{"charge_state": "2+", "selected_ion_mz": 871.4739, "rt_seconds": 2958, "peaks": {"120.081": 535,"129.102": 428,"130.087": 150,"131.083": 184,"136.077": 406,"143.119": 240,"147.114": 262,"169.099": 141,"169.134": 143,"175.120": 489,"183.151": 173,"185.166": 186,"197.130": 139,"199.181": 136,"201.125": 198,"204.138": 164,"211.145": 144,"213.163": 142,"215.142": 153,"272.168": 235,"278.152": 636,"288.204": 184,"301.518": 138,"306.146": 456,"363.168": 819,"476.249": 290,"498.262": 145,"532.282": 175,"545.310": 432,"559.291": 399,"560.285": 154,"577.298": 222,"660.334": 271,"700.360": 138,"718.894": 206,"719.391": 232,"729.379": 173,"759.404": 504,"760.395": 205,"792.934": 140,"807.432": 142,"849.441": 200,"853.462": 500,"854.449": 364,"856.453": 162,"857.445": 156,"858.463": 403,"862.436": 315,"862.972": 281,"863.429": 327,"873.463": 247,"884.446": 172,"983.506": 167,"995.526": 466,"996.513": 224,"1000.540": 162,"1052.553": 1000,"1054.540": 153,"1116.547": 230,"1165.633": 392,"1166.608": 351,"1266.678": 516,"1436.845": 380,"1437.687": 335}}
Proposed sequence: [Carbamidomethyl]-TFGLTLGHVVDEIQR
Posterior probability: 65%
Measured neutral mass: 1740.933 Da
Assignments:
| m/z | ion |
|---|---|
| 175.120 | y1 +R |
| 545.310 | y4 +EIQ |
| 660.334 | y5 +D |
| 759.404 | y6 +V |
| 858.463 | y7 +V |
| 995.526 | y8 +H |
| 498.262 | y8++ |
| 1052.553 | y9 +G |
| 1165.633 | y10 +L |
| 1266.678 | y11 +T |
| 718.894 | y13++ +GL |
| 306.146 | b2 +[Carbamidomethyl]-TF |
| 363.168 | b3 +G |
| 476.249 | b4 +L |
| 577.298 | b5 +T |
| 884.446 | b8 +LGH |
| 559.291 | b5-H2O |
| 729.379 | b7-H2O |
| 131.083 | a1 |
| 278.152 | a2 |
| 120.081 | imm(F) |
| 719.391 | y13++ 13C |

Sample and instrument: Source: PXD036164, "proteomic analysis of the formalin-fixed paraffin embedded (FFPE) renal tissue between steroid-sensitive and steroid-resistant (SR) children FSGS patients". Organism: Homo sapiens. Recorded for this sample: material: kidney biopsy, formalin-fixed paraffin-embedded; clinical group: focal segmental glomerulosclerosis (children). Proteins were proteolysed with trypsin. Data were collected with HCD fragmentation on Q Exactive HF.